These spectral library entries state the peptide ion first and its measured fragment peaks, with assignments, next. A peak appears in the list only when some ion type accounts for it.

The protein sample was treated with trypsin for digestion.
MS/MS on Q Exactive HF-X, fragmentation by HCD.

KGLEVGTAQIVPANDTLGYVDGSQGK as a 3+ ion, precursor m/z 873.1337
101.073	7	immonium Q
102.057	5	immonium E
129.104	16	y1-H2O
136.078	14	immonium Y
141.104	7	b3-H2O++
147.115	12	y1
169.100	11	b2-NH3
200.106	5	AQ internal
204.137	11	y2
243.138	5	LE internal
283.143	15	PAN internal
332.198	5	y3
369.715	8	b8-H2O++
398.172	27	PAND internal
442.751	22	b9++
476.252	25	y5
499.220	11	PANDT internal
499.297	17	b10++
527.329	9	b5
591.279	24	y6
612.306	8	PANDTL internal
685.393	7	b7
690.353	22	y7
752.372	9	y15-H2O++
752.860	14	y15-NH3++
756.435	13	b8
761.372	62	y15++
810.905	7	y16++
853.413	16	y8
884.494	80	b9
910.437	62	y9
997.581	69	b10
1023.528	19	y10
1091.565	10	b22-NH3++
1096.649	100	b11
1124.571	14	y11
1239.604	9	y12
1353.651	12	y13
1424.681	5	y14
1503.725	6	y15-H2O
1504.723	7	y15-NH3
1521.737	67	y15
Confidence: almost certain

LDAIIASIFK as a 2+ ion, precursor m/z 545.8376
120.083	22	immonium F
129.104	8	y1-H2O
130.088	5	y1-NH3
147.115	11	y1
157.136	31	AI-CO internal
185.131	12	AI internal
199.183	5	II-CO internal
201.126	44	a2
227.178	5	II internal
229.121	100	b2
261.163	3	IF internal
272.164	17	a3
276.175	5	y2-H2O
282.148	4	b3-H2O
294.185	32	y2
298.217	5	AII internal
300.159	89	b3
369.254	4	AIIA internal
385.249	21	a4
407.270	9	y3
413.245	13	b4
419.233	5	ASIF internal
494.304	21	y4
565.341	41	y5
660.417	2	y6-H2O
666.388	3	b7-H2O
678.427	96	y6
791.513	24	y7
862.551	44	y8
977.579	29	y9
Confidence: almost certain

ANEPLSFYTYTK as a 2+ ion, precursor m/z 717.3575
102.057	23	immonium E
120.082	20	immonium F
129.104	29	y1-H2O
130.088	13	y1-NH3
136.078	37	immonium Y
147.115	29	y1
169.063	31	b2-NH3
186.090	100	b2
248.164	13	y2
298.107	37	b3-NH3
315.134	33	b3
411.229	13	y3
512.280	19	y4
560.298	25	y9++
675.344	25	y5
822.422	26	y6
909.446	54	y7
1022.530	21	y8
1119.587	94	y9
1248.629	12	y10
Confidence: highly likely

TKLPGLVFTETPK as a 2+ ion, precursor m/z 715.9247
120.083	27	immonium F
129.104	49	y1-H2O
130.088	5	y1-NH3
143.119	6	GL-CO internal
147.115	15	y1
171.115	6	GL internal
212.141	6	b2-H2O
230.153	63	b2
244.168	9	y2
270.184	24	GLV internal
325.228	28	b3-H2O
343.238	66	b3
367.242	5	PGLV internal
544.809	15	y10++
601.354	10	y11++
722.381	9	y6
821.448	6	y7
991.566	9	y9
1070.595	6	y10-H2O
1088.612	100	y10
1201.705	18	y11
Confidence: almost certain